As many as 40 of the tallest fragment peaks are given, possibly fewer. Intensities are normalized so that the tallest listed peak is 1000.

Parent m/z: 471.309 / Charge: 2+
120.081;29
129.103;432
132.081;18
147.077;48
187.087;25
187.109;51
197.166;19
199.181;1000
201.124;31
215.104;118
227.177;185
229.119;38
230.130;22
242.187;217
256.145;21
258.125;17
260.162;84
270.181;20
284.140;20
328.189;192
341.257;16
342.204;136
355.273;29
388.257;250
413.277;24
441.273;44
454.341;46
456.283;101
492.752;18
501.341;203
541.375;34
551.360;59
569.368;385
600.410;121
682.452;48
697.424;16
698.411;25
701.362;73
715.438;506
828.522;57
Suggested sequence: LIDVIKIQ, firm
Modifications: none; Bonds covered: 7 of 7; Source protein: Acetolactate synthase small subunit (SAMN02745219_02641, A0A1M6JL77); Measured neutral mass: 940.603 Da; Cleavage: one end was not made by the enzyme; Stretches of unproven order: none
Fragment assignments: 147.077 y_1, 187.109 int. DV-CO, 199.181 a_2, 201.124 int. ID-CO, 215.104 int. DV, 227.177 b_2, 229.119 int. ID, 242.187 int. IK, 260.162 y_2, 328.189 int. IDV, 341.257 int. VIK, 342.204 b_3, 355.273 int. IKI, 388.257 y_3, 413.277 a_4, 441.273 b_4, 454.341 int. VIKI, 456.283 int. DVIK, 501.341 y_4, 600.410 y_5, 682.452 b_6, 697.424 y_6-H2O, 698.411 y_6-NH3, 715.438 y_6, 828.522 y_7

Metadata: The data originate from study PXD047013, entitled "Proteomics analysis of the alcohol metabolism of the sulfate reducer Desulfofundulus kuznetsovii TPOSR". The sample originates from Desulfofundulus sp. TPOSR. The sample: strain: TPOSR (DSM 110707); genome: GCF_011393055.1; material: cells; treatment: methanol (20 mM) as electron donor; time: mid-exponential phase. Proteolysis: trypsin. Tandem mass spectra were obtained on Orbitrap Exploris 480 by means of HCD fragmentation.